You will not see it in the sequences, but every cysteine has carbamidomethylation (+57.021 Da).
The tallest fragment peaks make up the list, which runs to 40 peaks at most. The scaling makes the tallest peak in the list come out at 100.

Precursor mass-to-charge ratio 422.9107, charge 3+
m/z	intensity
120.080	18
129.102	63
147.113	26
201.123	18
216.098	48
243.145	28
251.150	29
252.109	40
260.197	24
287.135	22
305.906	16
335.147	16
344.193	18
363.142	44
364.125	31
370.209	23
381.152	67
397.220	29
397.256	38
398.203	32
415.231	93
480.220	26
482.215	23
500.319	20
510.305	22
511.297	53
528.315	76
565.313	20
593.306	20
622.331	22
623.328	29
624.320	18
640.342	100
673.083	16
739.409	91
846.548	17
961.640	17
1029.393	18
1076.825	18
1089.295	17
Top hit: KNTAIVENHLK
Probability correct: 0.99
Precursor error: +0.9 ppm; Backbone bonds with an ion: 9 of 10; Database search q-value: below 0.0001; From protein: Glyoxalase/bleomycin resistance protein/dioxygenase (Fjoh_3191, A5FF04); Residues: 221-231; Precursor neutral mass: 1265.710 Da; Order taken from the database: K1-N2
Fragment ions: y1-H2O (129.102), y1 (147.113), int(NT) (216.098), b2 (243.145), int(HL) (251.150), int(NH) (252.109), y2 (260.197), int(NTA) (287.135), b3 (344.193), int(ENH-H2O) (363.142), y6(2+) (370.209), int(ENH) (381.152), b4-H2O (397.220), y3 (397.256), b4-NH3 (398.203), b4 (415.231), int(VENH) (480.220), a5 (500.319), b5-H2O (510.305), y4 (511.297), b5 (528.315), y5-H2O (622.331), y5 (640.342), y6 (739.409)

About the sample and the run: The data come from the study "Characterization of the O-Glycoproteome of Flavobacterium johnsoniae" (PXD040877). The sample comes from Flavobacterium johnsoniae UW101. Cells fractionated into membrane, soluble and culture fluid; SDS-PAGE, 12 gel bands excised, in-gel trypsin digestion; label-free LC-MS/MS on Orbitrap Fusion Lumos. Recorded for this sample: strain: UW101; extract: SDS-PAGE gel bands, trypsin digest. Enzyme: trypsin. Spectra were acquired on Orbitrap Fusion Lumos.